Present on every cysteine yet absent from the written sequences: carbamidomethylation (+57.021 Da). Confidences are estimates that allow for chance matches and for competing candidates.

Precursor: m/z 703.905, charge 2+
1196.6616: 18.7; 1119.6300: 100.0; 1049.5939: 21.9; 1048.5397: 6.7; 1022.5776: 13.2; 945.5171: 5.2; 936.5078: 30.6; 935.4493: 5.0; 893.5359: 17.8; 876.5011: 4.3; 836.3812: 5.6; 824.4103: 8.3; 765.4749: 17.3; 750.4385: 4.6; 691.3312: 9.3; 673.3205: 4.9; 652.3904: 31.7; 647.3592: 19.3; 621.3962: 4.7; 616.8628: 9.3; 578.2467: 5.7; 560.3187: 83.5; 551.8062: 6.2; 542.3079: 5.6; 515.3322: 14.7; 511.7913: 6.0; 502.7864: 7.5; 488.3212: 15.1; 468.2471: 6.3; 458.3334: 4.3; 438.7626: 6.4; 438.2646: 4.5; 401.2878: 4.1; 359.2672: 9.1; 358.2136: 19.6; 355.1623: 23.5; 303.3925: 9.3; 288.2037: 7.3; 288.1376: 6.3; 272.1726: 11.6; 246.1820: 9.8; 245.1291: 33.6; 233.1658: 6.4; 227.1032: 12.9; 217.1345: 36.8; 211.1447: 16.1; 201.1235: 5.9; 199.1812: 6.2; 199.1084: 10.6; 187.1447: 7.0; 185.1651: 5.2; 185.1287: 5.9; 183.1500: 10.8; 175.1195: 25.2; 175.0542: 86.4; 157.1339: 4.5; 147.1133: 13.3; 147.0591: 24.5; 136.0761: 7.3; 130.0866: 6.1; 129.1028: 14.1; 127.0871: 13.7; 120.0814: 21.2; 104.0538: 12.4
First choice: IPFLGEEYVLVK (50%); else LPFLGEEYVLVK (50%)
Labelled peaks (top candidate): 120.08 -> F immonium; 129.10 -> y1-H2O; 130.09 -> y1-NH3; 136.08 -> Y immonium; 147.11 -> y1; 183.15 -> a2; 211.14 -> b2; 246.18 -> y2; 358.21 -> b3; 359.27 -> y3; 458.33 -> y4; 621.40 -> y5; 647.36 -> y11 2+; 673.32 -> int. PFLGEE; 750.44 -> y6; 936.51 -> y8; 1048.54 -> b9; 1049.59 -> y9; 1196.66 -> y10

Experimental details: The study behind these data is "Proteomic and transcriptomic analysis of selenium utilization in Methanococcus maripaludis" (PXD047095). Source organism: Methanococcus maripaludis. The study asks which genes and proteins of the methanogenic archaeon Methanococcus maripaludis respond to selenium supply. Five replicate cultures grown with selenite (culture 0) were serially passaged eight times in selenium-free medium (cultures 1 to 8), and the proteome and transcriptome of selenium-adequate and selenium-depleted cells were compared. Selenium sources and putative transporter mutants were further tested with a reporter strain. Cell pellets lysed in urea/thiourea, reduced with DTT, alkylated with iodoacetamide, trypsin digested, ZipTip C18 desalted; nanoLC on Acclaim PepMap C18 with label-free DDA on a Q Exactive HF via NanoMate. Sample conditions: strain: JJ (DSM 2067); genome: CP026606; material: cells; medium: McSe medium. Digested with trypsin. Fragmentation technique: HCD.